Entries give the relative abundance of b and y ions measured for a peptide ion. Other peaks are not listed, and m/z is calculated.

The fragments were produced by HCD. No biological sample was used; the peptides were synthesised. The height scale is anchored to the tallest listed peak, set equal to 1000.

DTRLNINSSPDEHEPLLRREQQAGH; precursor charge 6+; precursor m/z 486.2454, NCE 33
<pre>
1. 156.077:1000 <y1>
2. 217.082:128 <b2>
3. 284.135:44 <y3>
4. 300.659:111 <b5^2>
5. 335.151:7 <y6^2>
6. 373.183:684 <b3>
7. 414.222:15 <b7^2>
8. 435.578:411 <y11^3>
9. 457.738:24 <b8^2>
10. 478.592:138 <y12^3>
11. 486.267:897 <b4>
12. 491.252:15 <y8^2>
13. 501.254:46 <b9^2>
14. 524.278:282 <y13^3>
15. 567.292:301 <y14^3>
16. 600.310:989 <b5>
17. 605.635:410 <y15^3>
18. 637.986:919 <y16^3>
19. 652.863:309 <y11^2>
20. 666.996:135 <y17^3>
21. 696.007:26 <y18^3>
22. 713.394:119 <b6>
23. 717.384:194 <y12^2>
24. 785.914:150 <y13^2>
25. 827.437:16 <b7>
26. 850.435:105 <y14^2>
27. 899.459:15 <y23^3>
28. 907.948:118 <y15^2>
29. 956.475:51 <y16^2>
</pre>

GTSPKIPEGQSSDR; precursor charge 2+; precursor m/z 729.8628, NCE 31
<pre>
1. 159.076:3 <b2>
2. 175.119:58 <y1>
3. 343.161:4 <b4>
4. 377.178:4 <y3>
5. 438.196:19 <y8^2>
6. 464.210:8 <y4>
7. 471.256:44 <b5>
8. 494.738:14 <y9^2>
9. 558.786:14 <y10^2>
10. 584.340:219 <b6>
11. 607.312:171 <y11^2>
12. 649.290:55 <y6>
13. 650.828:52 <y12^2>
14. 778.333:20 <y7>
15. 810.436:3 <b8>
16. 875.385:1000 <y8>
17. 988.469:142 <y9>
18. 1116.564:29 <y10>
19. 1213.617:44 <y11>
20. 1284.607:9 <b13>
21. 1300.649:7 <y12>
</pre>

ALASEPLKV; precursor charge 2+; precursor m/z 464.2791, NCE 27
<pre>
1. 118.086:23 <y1>
2. 185.128:525 <b2>
3. 228.663:1 <y4^2>
4. 246.181:98 <y2>
5. 256.166:84 <b3>
6. 293.184:2 <y5^2>
7. 336.700:5 <y6^2>
8. 343.198:17 <b4>
9. 359.265:9 <y3>
10. 372.219:21 <y7^2>
11. 405.740:4 <b8^2>
12. 428.761:37 <y8^2>
13. 456.318:283 <y4>
14. 472.240:17 <b5>
15. 569.293:8 <b6>
16. 585.361:54 <y5>
17. 672.393:283 <y6>
18. 682.377:18 <b7>
19. 743.430:1000 <y7>
20. 810.472:7 <b8>
21. 856.514:32 <y8>
</pre>

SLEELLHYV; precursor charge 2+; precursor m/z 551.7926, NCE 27
<pre>
1. 118.086:23 <y1>
2. 201.123:554 <b2>
3. 281.150:59 <y2>
4. 322.692:44 <y5^2>
5. 330.166:109 <b3>
6. 411.721:13 <b7^2>
7. 418.208:282 <y3>
8. 451.735:34 <y7^2>
9. 459.209:85 <b4>
10. 508.277:43 <y8^2>
11. 531.293:188 <y4>
12. 572.293:34 <b5>
13. 644.377:205 <y5>
14. 685.377:22 <b6>
15. 773.419:347 <y6>
16. 822.436:48 <b7>
17. 902.462:1000 <y7>
18. 985.499:25 <b8>
19. 1015.546:18 <y8>
</pre>

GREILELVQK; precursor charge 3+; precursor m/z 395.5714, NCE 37
<pre>
1. 147.113:206 <y1>
2. 172.090:13 <b3^2>
3. 214.130:262 <b2>
4. 244.166:10 <y4^2>
5. 275.171:271 <y2>
6. 343.172:1000 <b3>
7. 374.240:268 <y3>
8. 456.257:847 <b4>
9. 487.324:163 <y4>
10. 569.341:269 <b5>
11. 616.366:109 <y5>
12. 698.383:215 <b6>
13. 729.451:7 <y6>
14. 811.467:16 <b7>
</pre>